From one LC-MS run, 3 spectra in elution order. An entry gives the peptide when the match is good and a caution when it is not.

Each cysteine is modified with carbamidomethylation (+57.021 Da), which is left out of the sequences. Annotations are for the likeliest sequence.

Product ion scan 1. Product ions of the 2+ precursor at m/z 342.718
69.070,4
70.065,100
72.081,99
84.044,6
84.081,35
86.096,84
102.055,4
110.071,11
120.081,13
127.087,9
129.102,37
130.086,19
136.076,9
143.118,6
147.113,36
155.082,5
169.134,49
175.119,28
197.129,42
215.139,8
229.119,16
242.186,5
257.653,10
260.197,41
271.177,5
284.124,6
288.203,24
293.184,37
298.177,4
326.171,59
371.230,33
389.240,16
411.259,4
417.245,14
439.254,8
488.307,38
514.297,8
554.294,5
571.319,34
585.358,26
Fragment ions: no ion series assigned
What it could be: no peptide assigned

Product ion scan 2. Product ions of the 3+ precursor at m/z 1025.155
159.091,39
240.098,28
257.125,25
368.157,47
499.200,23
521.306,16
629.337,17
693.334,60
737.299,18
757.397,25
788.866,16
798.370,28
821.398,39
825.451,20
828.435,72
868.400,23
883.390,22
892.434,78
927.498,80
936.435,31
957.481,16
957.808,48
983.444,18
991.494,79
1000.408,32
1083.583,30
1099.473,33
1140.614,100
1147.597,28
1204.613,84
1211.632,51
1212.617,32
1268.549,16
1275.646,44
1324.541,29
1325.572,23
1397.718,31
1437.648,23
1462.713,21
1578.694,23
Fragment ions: 693.33 [y7], 821.40 [y8 +Q], 892.43 [y9 +A], 991.49 [y10 +V], 1147.60 [y12 +GV], 1204.61 [y13 +G], 1275.65 [y14 +A], 257.13 [b2 +QQ], 629.34 [y7-CH4SO], 757.40 [y8-CH4SO], 828.44 [y9-CH4SO], 927.50 [y10-CH4SO], 1140.61 [y13-CH4SO], 240.10 [b2-NH3], 368.16 [b3-NH3], 499.20 [b4-NH3], 1324.54 [b13-NH3], 1437.65 [b14-NH3], 798.37 [b16-NH3^2], 983.44 [b20-H2O^2], 159.09 [immonium W]
What it could be:
- QQQMAGGQHNFGGLGTWAGGVVAQGLSGM[Oxidation]GR - 0.90
Modifications: oxidation on M29; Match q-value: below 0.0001; From protein: RNA recognition motif-containing protein (TGME49_268200, A0A125YJ75)

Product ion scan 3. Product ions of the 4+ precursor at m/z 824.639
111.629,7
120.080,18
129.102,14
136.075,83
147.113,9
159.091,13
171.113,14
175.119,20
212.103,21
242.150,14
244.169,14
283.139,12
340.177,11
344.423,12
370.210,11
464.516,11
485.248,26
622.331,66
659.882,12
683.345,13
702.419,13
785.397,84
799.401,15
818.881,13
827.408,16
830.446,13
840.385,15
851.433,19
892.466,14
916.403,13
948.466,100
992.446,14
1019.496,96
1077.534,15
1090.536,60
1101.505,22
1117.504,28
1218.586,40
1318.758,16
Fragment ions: 175.12 [y1 +R], 622.33 [y5], 785.40 [y6 +Y], 948.47 [y7 +Y], 1019.50 [y8 +A], 1090.54 [y9 +A], 1218.59 [y10 +Q], 242.15 [b3 +LAG], 370.21 [b4 +Q], 799.40 [b8], 1101.51 [b11 +MGN], 171.11 [int. LG], 212.10 [int. NP], 136.08 [immonium Y]
What it could be:
- LAGQVNSEMGNPNLGTALYM[Oxidation]QAAYYGNYIR - 0.55
- LAGQVNSEM[Oxidation]GNPNLGTALYMQAAYYGNYIR - 0.30
From protein: Rhoptry neck protein 2 (RON2, B6KV60)

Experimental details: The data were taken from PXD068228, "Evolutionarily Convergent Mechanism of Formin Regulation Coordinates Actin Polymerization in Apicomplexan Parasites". Organism(s): Toxoplasma gondii ME49. The study asks how formin 1 (FRM1) in Toxoplasma gondii is positioned at the parasite apex and regulated during the switch from intracellular replication to motility. Proteins bound to beads, likely co-purifying with FRM1, were identified by mass spectrometry; this revealed a complex with a protein methyltransferase. The sample: strain: ME49; extract: in-gel tryptic digest. The proteins were cleaved with trypsin. Data acquired on Orbitrap Eclipse.